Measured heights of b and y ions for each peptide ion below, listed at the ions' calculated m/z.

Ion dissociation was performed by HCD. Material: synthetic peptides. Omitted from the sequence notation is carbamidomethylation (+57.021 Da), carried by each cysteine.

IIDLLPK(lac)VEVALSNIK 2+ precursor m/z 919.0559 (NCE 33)
342.20:1000 = b3
1269.74:997 = y11
227.18:392 = b2
455.29:351 = b4
147.11:283 = y1
635.37:235 = y11^2+
873.50:131 = y8
461.27:122 = y4
972.57:120 = y9
645.39:120 = y6
260.20:115 = y2

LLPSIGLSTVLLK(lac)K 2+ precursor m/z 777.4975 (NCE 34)
1030.65:1000 = y9
147.11:780 = y1
347.23:618 = y2
664.41:528 = y12^2+
860.55:515 = y7
460.31:427 = y3
1327.82:314 = y12
1143.73:308 = y10
227.18:287 = b2
1230.77:285 = y11
573.40:173 = y4
973.63:158 = y8
773.51:150 = y6

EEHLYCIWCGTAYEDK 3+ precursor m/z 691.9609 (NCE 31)
783.35:1000 = y7
945.41:936 = b7
943.38:612 = y8
832.33:596 = b6
262.14:438 = y2
672.30:430 = b5
509.24:428 = b4
625.28:398 = y5
147.11:315 = y1
391.18:294 = y3
1129.46:232 = y9
396.15:227 = b3
554.25:193 = y4
1131.49:188 = b8
392.18:141 = y7^2+
416.67:126 = b6^2+
726.33:116 = y6
566.25:115 = b8^2+
259.09:90 = b2
908.40:90 = y14^2+
565.23:77 = y9^2+
472.19:43 = y8^2+
674.78:36 = b10^2+

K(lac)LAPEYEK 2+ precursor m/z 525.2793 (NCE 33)
147.11:1000 = y1
736.35:732 = y6
665.31:506 = y5
849.44:292 = y7
276.16:291 = y2
385.24:212 = b3
314.21:180 = b2
439.22:174 = y3
333.16:106 = y5^2+
774.40:101 = b6
568.26:46 = y4

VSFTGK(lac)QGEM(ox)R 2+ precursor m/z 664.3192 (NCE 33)
893.41:1000 = y7
994.46:756 = y8
636.28:603 = y5
508.22:576 = y4
187.11:255 = b2
1141.53:231 = y9
836.39:219 = y6
497.73:199 = y8^2+
1228.56:188 = y10
322.15:166 = y2
175.12:131 = y1
571.27:89 = y9^2+
418.70:84 = y6^2+
435.22:74 = b4
451.20:61 = y3
447.21:56 = y7^2+
334.18:34 = b3
614.78:19 = y10^2+
492.25:15 = b5
692.36:12 = b6
1006.48:10 = b9
439.22:9 = b8^2+

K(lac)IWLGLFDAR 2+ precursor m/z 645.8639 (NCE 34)
977.52:1000 = y8
678.36:473 = y6
246.16:464 = y2
791.44:307 = y7
314.21:249 = b2
500.29:177 = b3
175.12:126 = y1
1090.60:99 = y9
508.25:60 = y4
621.34:54 = y5
361.18:31 = y3
613.37:27 = b4
670.39:11 = b5

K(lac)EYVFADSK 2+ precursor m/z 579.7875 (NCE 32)
829.41:1000 = y7
234.14:822 = y2
330.17:764 = b2
567.28:637 = y5
493.23:524 = b3
666.35:392 = y6
420.21:302 = y4
349.17:288 = y3
958.45:281 = y8
147.11:210 = y1
810.40:63 = b6
739.37:42 = b5
284.14:22 = y5^2+